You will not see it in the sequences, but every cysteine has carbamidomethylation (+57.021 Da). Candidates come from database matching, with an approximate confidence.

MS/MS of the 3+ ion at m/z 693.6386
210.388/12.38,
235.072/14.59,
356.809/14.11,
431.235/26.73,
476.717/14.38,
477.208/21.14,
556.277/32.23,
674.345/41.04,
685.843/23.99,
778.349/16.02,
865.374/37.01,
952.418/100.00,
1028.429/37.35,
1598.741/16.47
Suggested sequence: AAGGEAVANGDDVSSW[Dioxidation]EGAQR
How sure: 0.40
Close rivals: other 0.60
What each peak is:
ion	m/z
y4	431.24
y8++	476.72
b7	556.28
y6	778.35
y7	865.37
y8	952.42
b12	1028.43

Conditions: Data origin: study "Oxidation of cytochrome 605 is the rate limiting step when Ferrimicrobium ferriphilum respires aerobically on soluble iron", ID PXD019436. Sampled organism(s): Ferrimicrobium acidiphilum DSM 19497. Sample conditions: strain: DSM 19497; material: cells. Proteolysis: trypsin. Fragmentation: HCD; instrument: Orbitrap Fusion.